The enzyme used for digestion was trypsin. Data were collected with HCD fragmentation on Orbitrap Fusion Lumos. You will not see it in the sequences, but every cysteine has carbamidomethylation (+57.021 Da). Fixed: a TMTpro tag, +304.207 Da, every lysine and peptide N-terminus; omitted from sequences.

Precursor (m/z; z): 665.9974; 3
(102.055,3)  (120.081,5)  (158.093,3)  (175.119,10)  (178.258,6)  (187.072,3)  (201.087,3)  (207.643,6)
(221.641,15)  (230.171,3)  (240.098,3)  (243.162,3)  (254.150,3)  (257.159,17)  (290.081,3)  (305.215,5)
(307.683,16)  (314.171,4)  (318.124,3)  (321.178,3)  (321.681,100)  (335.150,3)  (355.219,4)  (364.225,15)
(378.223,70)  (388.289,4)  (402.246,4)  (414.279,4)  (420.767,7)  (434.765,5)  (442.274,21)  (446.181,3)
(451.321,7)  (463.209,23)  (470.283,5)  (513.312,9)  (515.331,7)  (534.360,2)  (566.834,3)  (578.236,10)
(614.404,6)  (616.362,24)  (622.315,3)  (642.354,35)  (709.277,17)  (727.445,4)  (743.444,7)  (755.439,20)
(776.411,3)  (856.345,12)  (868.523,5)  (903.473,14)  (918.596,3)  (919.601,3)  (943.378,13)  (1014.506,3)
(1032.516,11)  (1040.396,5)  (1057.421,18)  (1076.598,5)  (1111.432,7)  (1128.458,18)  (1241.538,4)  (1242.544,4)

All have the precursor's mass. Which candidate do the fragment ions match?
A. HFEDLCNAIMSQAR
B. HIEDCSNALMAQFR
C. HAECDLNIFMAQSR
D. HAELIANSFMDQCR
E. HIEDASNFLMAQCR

Final answer: D, HAELIANSFMDQCR.

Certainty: 99%
Peak identities:
  102.055 imm(E)
  120.081 imm(F)
  158.093 y1-NH3
  175.119 y1
  201.087 internal-AE
  221.641 b1(2+)
  257.159 b2(2+)
  305.215 intact tag
  314.171 internal-AEL
  318.124 y2-NH3
  321.681 b3(2+)
  335.150 y2
  378.223 b4(2+)
  414.279 a1
  434.765 b5(2+)
  442.274 b1
  446.181 y3-NH3
  463.209 y3
  470.283 b6(2+)
  513.312 b2
  578.236 y4
  642.354 b3
  709.277 y5
  727.445 a4
  755.439 b4
  856.345 y6
  868.523 b5
  943.378 y7
  1040.396 y8-NH3
  1057.421 y8
  1111.432 y9-NH3
  1128.458 y9
  1241.538 y10
  1242.544 y10 13C